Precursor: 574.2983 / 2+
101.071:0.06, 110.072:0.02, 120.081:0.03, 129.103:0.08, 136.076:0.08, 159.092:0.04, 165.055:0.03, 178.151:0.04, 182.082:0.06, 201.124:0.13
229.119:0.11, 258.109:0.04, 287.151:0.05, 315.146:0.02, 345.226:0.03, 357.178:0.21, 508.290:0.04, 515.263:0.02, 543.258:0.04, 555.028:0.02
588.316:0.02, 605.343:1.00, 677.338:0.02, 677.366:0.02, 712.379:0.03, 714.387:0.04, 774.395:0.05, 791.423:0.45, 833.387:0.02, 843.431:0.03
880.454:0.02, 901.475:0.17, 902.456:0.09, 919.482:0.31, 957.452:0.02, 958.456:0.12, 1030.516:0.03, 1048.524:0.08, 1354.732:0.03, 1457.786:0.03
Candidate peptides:
* VEQWPYRAV	near certain, 99%
Mass error: -0.1 ppm; Intensity explained: 77%; Cleavages seen: 7 of 8; Protein's organism: Homo sapiens
Matched peaks:
101.071	imm Q
136.076	imm Y
159.092	imm W
201.124	a2
229.119	b2
258.109	EQ internal
287.151	QW-CO internal
315.146	QW internal
345.226	y3
357.178	b3
508.290	y4
515.263	a4
543.258	b4
588.316	y5-NH3
605.343	y5
774.395	y6-NH3
791.423	y6
902.456	y7-NH3
919.482	y7
1030.516	b8
1048.524	y8

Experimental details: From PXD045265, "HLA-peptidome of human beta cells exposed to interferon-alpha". The analysed material came from Homo sapiens. Measurement was carried out with no protease digestion. Instrument | Q Exactive HF.